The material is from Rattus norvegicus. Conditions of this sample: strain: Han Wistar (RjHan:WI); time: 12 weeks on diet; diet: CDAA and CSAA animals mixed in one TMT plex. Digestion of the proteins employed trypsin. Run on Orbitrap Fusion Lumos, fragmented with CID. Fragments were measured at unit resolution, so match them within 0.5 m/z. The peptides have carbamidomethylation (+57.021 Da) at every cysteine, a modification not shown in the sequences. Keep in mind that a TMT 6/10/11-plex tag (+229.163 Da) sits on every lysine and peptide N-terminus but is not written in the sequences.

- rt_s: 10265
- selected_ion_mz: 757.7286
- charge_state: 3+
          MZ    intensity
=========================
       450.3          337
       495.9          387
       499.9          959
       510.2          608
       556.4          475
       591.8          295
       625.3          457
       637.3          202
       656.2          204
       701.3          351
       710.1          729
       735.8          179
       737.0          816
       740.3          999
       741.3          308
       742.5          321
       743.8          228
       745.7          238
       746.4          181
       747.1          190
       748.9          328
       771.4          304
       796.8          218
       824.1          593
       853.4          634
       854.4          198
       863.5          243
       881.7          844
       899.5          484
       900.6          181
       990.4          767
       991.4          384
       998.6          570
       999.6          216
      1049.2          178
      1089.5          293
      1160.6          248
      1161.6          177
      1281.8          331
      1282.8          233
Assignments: 510.2 = y4; 625.3 = y5; 740.3 = y6; 853.4 = y7; 990.4 = y8; 495.9 = y8++; 1089.5 = y9; 1160.6 = y10; 637.3 = y11++; 771.4 = b5; 899.5 = b6; 998.6 = b7; 591.8 = b9++; 1281.8 = b10; 710.1 = b11++; 824.1 = b13++; 881.7 = b14++; 1049.2 = b17++; 863.5 = y15-H2O++; 741.3 = y6 isotope; 854.4 = y7 isotope; 900.6 = b6 isotope; 991.4 = y8 isotope; 999.6 = b7 isotope; 1161.6 = y10 isotope; 1282.8 = b10 isotope
Assignment: ALNQDQVIAVHIDN(deam)GFMR, probability 0.99
Modified residues: deamidation on N14
Intensity explained: 68%
Residues the ladder does not order: A1-D5, G15-M17